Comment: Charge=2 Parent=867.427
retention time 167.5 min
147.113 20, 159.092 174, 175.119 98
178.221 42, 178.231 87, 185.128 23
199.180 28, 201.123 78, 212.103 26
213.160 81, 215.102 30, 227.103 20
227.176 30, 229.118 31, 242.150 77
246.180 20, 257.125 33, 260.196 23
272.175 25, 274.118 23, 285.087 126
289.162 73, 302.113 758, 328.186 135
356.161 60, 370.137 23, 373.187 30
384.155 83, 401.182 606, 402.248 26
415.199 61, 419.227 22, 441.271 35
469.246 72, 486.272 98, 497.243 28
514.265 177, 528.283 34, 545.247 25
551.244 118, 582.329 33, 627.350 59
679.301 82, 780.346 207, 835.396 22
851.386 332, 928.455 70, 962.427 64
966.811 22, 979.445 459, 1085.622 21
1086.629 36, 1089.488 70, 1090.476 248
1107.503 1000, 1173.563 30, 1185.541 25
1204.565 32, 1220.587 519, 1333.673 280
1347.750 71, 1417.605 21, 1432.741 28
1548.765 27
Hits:
* WDVLIQQATQC[Methylthio]LNR (0.99)
Intensity explained: 82%
Cleavages seen: 12 of 13
Protein: Heterogeneous nuclear ribonucleoprotein U-like protein 1 (Hnrnpul1, Q8VDM6)
Measured neutral mass: 1732.839 Da
Order not shown by the fragments: W1-D2
Fragment ions: 1107.503 = y9 | 302.113 = b2 | 401.182 = b3 | 1220.587 = y10 | 979.445 = y8 | 851.386 = y7 | 1333.673 = y11 | 1090.476 = y9-NH3 | 780.346 = y6 | 514.265 = b4 | 159.092 = W immonium | 328.186 = DVL internal | 551.244 = y4 | 175.119 = y1 | 486.272 = a4 | 679.301 = y5 | 213.160 = VL internal | 242.150 = IQ internal | 289.162 = y2 | 1089.488 = y9-H2O | 962.427 = y8-NH3 | 627.350 = b5 | 441.271 = DVLI internal | 257.125 = QQ internal | 215.102 = DV internal | 227.176 = LI internal | 373.187 = a3 | 199.180 = LI-CO internal | 1432.741 = y12 | 402.248 = y3 | 545.247 = y9-H2O²⁺ | 274.118 = a2

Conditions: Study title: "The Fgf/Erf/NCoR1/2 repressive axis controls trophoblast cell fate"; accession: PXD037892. organism=Mus musculus. Digestion: trypsin. Ion dissociation was performed by HCD.